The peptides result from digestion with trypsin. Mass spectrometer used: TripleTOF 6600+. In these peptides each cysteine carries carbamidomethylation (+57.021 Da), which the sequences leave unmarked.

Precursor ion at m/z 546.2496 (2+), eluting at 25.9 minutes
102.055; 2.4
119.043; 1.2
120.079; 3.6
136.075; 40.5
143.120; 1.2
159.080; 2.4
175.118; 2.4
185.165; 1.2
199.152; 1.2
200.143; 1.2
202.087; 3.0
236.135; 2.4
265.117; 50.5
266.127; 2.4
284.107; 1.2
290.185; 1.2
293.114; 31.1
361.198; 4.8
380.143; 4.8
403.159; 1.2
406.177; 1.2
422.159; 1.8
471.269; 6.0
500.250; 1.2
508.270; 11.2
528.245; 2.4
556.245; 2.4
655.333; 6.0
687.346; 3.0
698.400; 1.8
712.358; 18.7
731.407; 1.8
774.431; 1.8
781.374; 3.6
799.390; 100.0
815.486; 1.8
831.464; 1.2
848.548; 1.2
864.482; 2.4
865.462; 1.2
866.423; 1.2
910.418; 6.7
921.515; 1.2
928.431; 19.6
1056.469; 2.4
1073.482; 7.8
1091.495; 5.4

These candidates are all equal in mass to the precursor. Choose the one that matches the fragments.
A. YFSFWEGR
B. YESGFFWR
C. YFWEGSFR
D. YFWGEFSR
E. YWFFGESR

B; YESGFFWR. Compare the matched b and y ions: 3 for A, 9 for B, 3 for C, 3 for D and 2 for E.

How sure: 99%
Peak assignments:
| m/z | ion |
|---|---|
| 799.390 | y6 |
| 265.117 | a2 |
| 136.075 | imm(Y) |
| 293.114 | b2 |
| 928.431 | y7 |
| 712.358 | y5 |
| 508.270 | y3 |
| 910.418 | y7-18 |
| 655.333 | y4 |
| 1091.495 | parent |
| 361.198 | y2 |
| 380.143 | b3 |
| 781.374 | y6-18 |
| 120.079 | imm(F) |
| 102.055 | imm(E) |
| 175.118 | y1 |